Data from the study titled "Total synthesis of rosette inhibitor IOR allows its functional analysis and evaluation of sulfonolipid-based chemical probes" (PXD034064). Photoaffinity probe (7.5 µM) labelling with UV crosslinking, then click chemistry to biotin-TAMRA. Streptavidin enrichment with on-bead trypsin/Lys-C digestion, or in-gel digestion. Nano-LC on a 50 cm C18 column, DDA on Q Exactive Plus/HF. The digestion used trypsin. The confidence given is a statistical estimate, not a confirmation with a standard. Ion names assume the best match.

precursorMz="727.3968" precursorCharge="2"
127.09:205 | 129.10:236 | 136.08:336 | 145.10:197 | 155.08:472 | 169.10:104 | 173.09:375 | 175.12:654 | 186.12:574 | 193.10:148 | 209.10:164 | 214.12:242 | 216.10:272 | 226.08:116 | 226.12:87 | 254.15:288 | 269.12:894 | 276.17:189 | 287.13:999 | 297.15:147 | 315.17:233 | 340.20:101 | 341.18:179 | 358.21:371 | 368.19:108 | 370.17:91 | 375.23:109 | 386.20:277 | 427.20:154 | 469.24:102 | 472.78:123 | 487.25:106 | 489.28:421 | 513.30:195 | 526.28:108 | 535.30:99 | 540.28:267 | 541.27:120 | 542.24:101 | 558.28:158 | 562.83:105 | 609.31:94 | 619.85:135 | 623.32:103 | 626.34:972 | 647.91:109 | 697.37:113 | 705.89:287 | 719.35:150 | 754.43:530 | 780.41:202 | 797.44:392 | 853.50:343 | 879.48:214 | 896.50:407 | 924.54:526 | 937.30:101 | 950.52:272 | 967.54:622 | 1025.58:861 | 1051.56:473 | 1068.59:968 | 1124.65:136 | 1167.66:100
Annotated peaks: y(1) (175.12); y(2) (276.17); y(3) (375.23); y(4) (489.28); y(5) (626.34); y(6) (797.44); y(7) (896.50); y(8) (967.54); y(9) (1068.59); y(10) (1167.66); b(2) (173.09); b(3) (287.13); b(4) (386.20); b(5) (487.25); b(6) (558.28); b(10)++ (540.28); y(3)-NH3 (358.21); y(5)-NH3 (609.31); y(6)-NH3 (780.41); y(7)-NH3 (879.48); y(8)-NH3 (950.52); y(9)-NH3 (1051.56); y(9)-NH3++ (526.28); b(2)-H2O (155.08); b(3)-H2O (269.12); b(4)-H2O (368.19); b(5)-H2O (469.24); b(6)-NH3 (541.27); a(2) (145.10); int NV-CO (186.12); int NV (214.12); int TN (216.10); int TNV-H2O (297.15); int TNV (315.17)
Best match: ATNVTAVK[Carbamyl]HNVTR - 90%
Modified residues: carbamylation on K8
Formula: C60H104N22O20
Monoisotopic mass: 1452.7797 Da
Precursor mass error: -0.5 ppm
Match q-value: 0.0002
From protein: Bifunctional 3'-phosphoadenosine 5'-phosphosulfate synthase (PTSG_04127, F2U6N6)
Position in protein: 6-18
Observed mass: 1452.779 Da
Stretches of unproven order: A1-T2